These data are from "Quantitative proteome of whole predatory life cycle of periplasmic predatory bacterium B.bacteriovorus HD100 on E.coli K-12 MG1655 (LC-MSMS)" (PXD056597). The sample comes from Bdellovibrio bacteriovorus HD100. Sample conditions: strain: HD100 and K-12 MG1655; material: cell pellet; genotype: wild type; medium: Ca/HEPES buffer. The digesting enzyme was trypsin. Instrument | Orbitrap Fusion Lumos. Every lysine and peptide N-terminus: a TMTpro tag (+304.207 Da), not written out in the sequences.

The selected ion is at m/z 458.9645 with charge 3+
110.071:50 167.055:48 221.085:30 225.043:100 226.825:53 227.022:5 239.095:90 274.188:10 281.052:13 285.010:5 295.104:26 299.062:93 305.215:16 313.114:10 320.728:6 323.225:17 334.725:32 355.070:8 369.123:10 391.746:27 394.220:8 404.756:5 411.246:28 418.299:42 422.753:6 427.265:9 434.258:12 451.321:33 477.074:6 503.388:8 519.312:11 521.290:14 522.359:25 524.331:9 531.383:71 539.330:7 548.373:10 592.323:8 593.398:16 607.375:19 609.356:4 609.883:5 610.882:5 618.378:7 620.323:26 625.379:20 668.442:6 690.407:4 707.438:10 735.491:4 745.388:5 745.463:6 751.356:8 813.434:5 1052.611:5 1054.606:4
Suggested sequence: LIHNAAK, probability 90%
Mods: only the fixed ones
Chemical formula: C50[13C]14H109N13[15N]4O15
Calculated mass: 1373.8640 Da
Bonds covered: 6 of 6
Stretches of unproven order: none
Peak identities: 531.383 (b2) | 110.071 (immonium H) | 418.299 (b1) | 451.321 (y1) | 334.725 (b3 2+) | 391.746 (b4 2+) | 522.359 (y2) | 593.398 (y3) | 305.215 (whole tag) | 707.438 (y4) | 427.265 (b5 2+) | 503.388 (a2) | 668.442 (b3) | 422.753 (y5 2+) | 690.407 (y4-NH3)